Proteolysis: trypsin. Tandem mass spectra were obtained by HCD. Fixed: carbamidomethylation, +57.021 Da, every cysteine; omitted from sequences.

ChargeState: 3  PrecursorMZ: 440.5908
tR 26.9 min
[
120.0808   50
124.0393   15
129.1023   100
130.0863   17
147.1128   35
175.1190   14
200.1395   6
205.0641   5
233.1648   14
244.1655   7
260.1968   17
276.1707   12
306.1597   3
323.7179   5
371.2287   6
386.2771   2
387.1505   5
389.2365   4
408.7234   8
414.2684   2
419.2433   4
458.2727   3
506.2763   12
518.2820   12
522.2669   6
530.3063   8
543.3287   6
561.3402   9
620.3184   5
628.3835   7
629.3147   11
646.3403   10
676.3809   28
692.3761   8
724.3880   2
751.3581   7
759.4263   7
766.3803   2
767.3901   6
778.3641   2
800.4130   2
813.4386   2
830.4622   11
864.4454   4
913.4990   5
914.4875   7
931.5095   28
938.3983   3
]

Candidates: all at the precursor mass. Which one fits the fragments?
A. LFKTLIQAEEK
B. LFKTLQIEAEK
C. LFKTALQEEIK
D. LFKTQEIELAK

Answer: C, LFKTALQEEIK. Matched b and y ions: 4 for A, 4 for B, 9 for C and 4 for D.

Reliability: 0.99
Ion assignments: imm(F) 120.0808, y1-H2O 129.1023, y1-NH3 130.0863, y1 147.1128, a2 233.1648, y2 260.1968, int(FK) 276.1707, y3-H2O 371.2287, int(QEE) 387.1505, y3 389.2365, int(KTAL) 414.2684, y4 518.2820, y9^2+ 530.3063, b5-H2O 543.3287, b5 561.3402, y5-NH3 629.3147, y5 646.3403, y6 759.4263, y7-NH3 813.4386, y7 830.4622